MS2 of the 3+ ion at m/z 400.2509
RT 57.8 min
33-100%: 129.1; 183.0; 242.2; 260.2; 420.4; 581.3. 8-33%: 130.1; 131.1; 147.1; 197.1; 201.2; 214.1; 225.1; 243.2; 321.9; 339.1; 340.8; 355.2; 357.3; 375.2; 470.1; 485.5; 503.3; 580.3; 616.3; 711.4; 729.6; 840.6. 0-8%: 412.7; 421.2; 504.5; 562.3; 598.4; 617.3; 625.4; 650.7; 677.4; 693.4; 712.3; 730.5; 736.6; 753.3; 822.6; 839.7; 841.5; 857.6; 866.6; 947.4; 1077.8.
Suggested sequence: EVIQILKDLK [0.99]
Mods: none
Elemental formula: C55H99N13O16
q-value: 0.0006
Precursor neutral mass: 1197.731 Da
Order not fixed by the main ion series: E1-I3
Peaks accounted for: 147.1 -> y1; 260.2 -> y2; 375.2 -> y3; 503.3 -> y4; 616.3 -> y5; 729.6 -> y6; 857.6 -> y7; 412.7 -> b7++; 129.1 -> y1-H2O; 242.2 -> y2-H2O; 598.4 -> y5-H2O; 420.4 -> y7-H2O++; 201.2 -> a2; 357.3 -> y9+++ or y3-H2O; 470.1 -> b8++ or b4; 617.3 -> y5 13C; 730.5 -> y6 13C

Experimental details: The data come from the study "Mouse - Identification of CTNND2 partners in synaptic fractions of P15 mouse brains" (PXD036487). Sample from Mus musculus. Sample conditions: strain: Swiss; material: brain synaptic membrane fraction; time: postnatal day 15. The peptides come from proteins digested with trypsin. Instrument and fragmentation method: Orbitrap Fusion, HCD. Fragment m/z values are accurate only to about 0.5.